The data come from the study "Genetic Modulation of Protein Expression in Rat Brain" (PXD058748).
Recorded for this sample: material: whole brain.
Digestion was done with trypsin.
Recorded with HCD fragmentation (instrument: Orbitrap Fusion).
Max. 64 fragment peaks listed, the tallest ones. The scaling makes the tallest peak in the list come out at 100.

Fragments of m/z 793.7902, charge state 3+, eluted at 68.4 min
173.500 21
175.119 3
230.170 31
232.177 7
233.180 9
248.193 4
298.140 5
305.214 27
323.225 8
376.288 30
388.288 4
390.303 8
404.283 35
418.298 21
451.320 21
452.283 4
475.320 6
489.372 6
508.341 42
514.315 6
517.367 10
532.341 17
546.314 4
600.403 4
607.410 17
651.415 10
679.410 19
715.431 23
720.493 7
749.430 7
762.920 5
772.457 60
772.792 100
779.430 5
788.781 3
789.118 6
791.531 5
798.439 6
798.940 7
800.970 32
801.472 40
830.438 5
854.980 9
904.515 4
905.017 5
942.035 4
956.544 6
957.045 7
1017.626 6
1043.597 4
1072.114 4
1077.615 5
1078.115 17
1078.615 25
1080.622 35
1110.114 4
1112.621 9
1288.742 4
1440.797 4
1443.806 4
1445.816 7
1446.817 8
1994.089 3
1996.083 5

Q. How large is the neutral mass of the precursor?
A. Neutral mass: 2378.349 Da; formula: (m/z − 1.00728) × 3.

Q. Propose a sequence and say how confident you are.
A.
- [TMTpro]-VLM[Oxidation]DGVRPSSPEALVGK[TMTpro]: 0.99

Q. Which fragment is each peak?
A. 451.320 (y1), 508.341 (y2), 607.410 (y3), 720.493 (y4), 791.531 (y5), 1017.626 (y7), 1288.742 (y10), 772.457 (y12 2+), 800.970 (y13 2+), 404.283 (b1), 517.367 (b2), 779.430 (b4), 546.314 (b7 2+), 830.438 (b13 2+), 600.403 (b3-CH4SO), 715.431 (b4-CH4SO), 376.288 (a1), 489.372 (a2), 298.140 (PEA internal), 305.214 (intact tag), 801.472 (y13 2+ isotope)

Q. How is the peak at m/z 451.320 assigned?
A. m/z 451.320 is y1: the last residue (K), charge 1+.

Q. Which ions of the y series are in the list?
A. y1, y2, y3, y4, y5, y7, y10, y12 and y13.

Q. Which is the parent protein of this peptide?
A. Complement C3 (C3, P01026), residues 306 to 322.

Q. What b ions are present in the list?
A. b1, b2, b4, b7 and b13.